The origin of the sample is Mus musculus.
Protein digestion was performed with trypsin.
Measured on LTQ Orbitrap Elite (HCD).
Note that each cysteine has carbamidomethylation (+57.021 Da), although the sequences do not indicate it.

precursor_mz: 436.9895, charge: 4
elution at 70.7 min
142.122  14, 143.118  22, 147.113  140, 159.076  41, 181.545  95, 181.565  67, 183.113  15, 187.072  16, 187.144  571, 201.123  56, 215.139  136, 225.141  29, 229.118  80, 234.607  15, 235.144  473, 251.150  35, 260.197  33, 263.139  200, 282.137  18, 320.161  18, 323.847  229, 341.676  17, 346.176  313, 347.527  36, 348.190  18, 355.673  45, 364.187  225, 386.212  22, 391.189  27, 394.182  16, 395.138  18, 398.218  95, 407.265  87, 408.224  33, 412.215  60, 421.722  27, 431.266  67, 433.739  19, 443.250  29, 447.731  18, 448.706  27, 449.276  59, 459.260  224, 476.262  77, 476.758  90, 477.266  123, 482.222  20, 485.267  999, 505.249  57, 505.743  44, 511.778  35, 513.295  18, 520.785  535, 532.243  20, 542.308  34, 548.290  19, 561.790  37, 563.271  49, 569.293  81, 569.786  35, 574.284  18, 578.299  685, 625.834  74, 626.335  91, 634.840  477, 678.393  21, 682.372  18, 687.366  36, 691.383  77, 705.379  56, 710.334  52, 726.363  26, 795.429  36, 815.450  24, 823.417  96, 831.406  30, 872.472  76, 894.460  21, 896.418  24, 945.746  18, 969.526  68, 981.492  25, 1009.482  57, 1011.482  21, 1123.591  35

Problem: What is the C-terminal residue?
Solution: Lysine (K)

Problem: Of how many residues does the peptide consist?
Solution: It contains 15 residues.

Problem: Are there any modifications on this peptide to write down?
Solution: No.

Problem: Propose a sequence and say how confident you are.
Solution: YVTIIDAPGHRDFIK
ID confidence: 99%

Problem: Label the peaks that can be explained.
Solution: 147.113 (y1) | 260.197 (y2) | 407.265 (y3) | 678.393 (y5) | 815.450 (y6) | 872.472 (y7) | 969.526 (y8) | 485.267 (y8(2+)) | 323.847 (y8(3+)) | 520.785 (y9(2+)) | 347.527 (y9(3+)) | 578.299 (y10(2+)) | 634.840 (y11(2+)) | 691.383 (y12(2+)) | 263.139 (b2) | 364.187 (b3) | 477.266 (b4) | 705.379 (b6) | 476.262 (y8-H2O(2+)) | 476.758 (y8-NH3(2+)) | 511.778 (y9-H2O(2+)) | 569.293 (y10-H2O(2+)) | 569.786 (y10-NH3(2+)) | 625.834 (y11-H2O(2+)) | 682.372 (y12-H2O(2+)) | 346.176 (b3-H2O) | 459.260 (b4-H2O) | 687.366 (b6-H2O) | 235.144 (a2) | 449.276 (a4) | 159.076 (int(DA-CO)) | 183.113 (int(VT-H2O)) | 187.072 (int(DA)) | 187.144 (int(TI-CO)) | 201.123 (int(VT)) | 215.139 (int(TI)) | 229.118 (int(ID)) | 443.250 (int(TIID)) | 563.271 (int(PGHRD)) | 710.334 (int(PGHRDF)) | 626.335 (y11-H2O(2+) iso1)

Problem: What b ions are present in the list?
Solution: b2, b3, b4 and b6.